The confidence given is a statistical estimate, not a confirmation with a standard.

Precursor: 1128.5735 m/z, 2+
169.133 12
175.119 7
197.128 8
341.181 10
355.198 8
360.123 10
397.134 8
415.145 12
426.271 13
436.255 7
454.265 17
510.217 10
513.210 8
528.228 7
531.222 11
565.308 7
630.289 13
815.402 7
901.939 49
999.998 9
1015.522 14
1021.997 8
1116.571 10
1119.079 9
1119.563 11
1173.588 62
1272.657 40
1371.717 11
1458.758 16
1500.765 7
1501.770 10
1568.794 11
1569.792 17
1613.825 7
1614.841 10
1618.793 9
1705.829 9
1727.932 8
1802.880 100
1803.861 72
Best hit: LGSPVPSC[+57.0215]SVVGTISSYYVQR, probability 0.99
Modified residues: carbamidomethylation on C8
Molecular formula: C99H158N26O32S
Calculated monoisotopic mass: 2255.1256 Da
Explained intensity: 68%
Bonds covered: 14 of 20
Source protein: Xylulose kinase (Xylb, Q3TNA1)
Residues: 260-280
Ion assignments: 169.133 = int PV-CO, 175.119 = y_1, 197.128 = int PV, 341.181 = int GSPV, 355.198 = b_4, 426.271 = a_5, 436.255 = b_5-H2O, 454.265 = b_5, 531.222 = int PSC[+57.0215]SV, 565.308 = y_4, 630.289 = int PSC[+57.0215]SVV, 815.402 = y_6, 901.939 = y_16²⁺, 999.998 = y_18²⁺, 1015.522 = y_8, 1116.571 = y_9, 1119.563 = parent-H2O²⁺, 1173.588 = y_10, 1272.657 = y_11, 1371.717 = y_12, 1458.758 = y_13, 1618.793 = y_14, 1705.829 = y_15, 1802.880 = y_16

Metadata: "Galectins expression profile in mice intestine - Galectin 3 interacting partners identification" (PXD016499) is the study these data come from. Source organism: Mus musculus. Sample conditions: strain: C57BL/6; material: jejunum enterocytes. enzyme=trypsin. Fragmentation mode: HCD.